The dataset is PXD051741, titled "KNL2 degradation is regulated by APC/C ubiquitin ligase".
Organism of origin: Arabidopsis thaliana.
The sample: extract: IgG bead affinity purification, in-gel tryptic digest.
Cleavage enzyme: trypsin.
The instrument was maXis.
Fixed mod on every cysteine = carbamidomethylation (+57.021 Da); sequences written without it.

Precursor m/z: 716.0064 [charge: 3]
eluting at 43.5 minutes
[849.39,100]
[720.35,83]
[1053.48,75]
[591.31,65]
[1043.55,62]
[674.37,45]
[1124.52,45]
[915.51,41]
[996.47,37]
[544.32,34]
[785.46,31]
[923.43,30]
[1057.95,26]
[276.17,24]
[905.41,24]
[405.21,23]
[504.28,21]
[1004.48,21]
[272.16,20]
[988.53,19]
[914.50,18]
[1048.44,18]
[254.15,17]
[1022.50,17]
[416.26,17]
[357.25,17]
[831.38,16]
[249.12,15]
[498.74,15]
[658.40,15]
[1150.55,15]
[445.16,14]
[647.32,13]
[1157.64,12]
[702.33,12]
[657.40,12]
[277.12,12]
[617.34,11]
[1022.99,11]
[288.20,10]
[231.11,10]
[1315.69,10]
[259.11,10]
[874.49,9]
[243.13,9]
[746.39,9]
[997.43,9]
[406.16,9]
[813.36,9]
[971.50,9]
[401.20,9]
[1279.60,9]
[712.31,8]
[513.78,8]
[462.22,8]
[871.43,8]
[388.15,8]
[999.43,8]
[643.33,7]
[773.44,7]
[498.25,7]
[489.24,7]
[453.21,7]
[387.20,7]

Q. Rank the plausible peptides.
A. EFEGKQFGVAGFEESVETR
How sure: 99%

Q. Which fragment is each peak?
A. 249.12 = a2 | 259.11 = b2-H2O | 276.17 = y2 | 277.12 = b2 | 387.20 = y3-H2O | 388.15 = b3-H2O | 405.21 = y3 | 406.16 = b3 | 453.21 = b8-H2O^2 | 462.22 = b8^2 | 498.74 = y8^2 | 504.28 = y4 | 591.31 = y5 | 720.35 = y6 | 813.36 = b15-NH3^2 | 831.38 = y7-H2O | 849.39 = y7 | 905.41 = b8-H2O | 923.43 = b8 | 996.47 = y8 | 1004.48 = b9-H2O | 1022.50 = b9 | 1053.48 = y9 | 1124.52 = y10 | 1150.55 = b11 | 1279.60 = b12-H2O

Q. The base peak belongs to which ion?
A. The peak at m/z 849.39 is the ion y7, which here means the last 7 residues (EESVETR), charge 1+.

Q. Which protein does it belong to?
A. Kinetochore-associated protein KNL-2 homolog (KNL2, F4KCE9), residues 32 to 50; the same sequence is also encoded elsewhere (other genes: 4).